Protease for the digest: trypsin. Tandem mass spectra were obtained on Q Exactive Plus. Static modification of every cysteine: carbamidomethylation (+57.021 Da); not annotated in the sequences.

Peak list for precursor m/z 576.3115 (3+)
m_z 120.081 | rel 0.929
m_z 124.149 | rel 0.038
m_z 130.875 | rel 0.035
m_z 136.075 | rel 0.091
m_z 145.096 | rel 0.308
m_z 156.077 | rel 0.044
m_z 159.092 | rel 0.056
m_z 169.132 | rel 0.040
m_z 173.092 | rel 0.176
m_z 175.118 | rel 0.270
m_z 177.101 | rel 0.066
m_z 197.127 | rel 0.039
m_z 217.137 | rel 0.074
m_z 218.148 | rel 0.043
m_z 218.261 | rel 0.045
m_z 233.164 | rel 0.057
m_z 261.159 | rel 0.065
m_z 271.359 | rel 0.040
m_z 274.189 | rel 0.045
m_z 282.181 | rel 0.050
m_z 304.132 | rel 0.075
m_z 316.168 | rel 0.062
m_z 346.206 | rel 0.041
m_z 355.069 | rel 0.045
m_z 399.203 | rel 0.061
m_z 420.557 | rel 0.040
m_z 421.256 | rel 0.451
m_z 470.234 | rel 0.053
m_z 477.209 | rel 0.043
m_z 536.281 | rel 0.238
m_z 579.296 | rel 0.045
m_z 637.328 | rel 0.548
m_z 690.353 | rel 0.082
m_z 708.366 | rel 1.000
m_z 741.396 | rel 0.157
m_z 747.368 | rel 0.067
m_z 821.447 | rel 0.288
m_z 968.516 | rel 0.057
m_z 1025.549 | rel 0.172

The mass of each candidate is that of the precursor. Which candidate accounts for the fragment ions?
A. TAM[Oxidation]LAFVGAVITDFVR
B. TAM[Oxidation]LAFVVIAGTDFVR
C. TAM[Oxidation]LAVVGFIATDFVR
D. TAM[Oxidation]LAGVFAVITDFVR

Candidate C, TAM[Oxidation]LAVVGFIATDFVR.

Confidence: 99%
Annotation: 120.081 = immonium F; 145.096 = a2+; 173.092 = b2+; 175.118 = y1+; 233.164 = int. FI-CO; 261.159 = int. FI; 274.189 = y2+; 421.256 = y3+; 536.281 = y4+; 637.328 = y5+; 690.353 = y6-H2O+; 708.366 = y6+; 741.396 = b8-H2O+; 821.447 = y7+; 968.516 = y8+; 1025.549 = y9+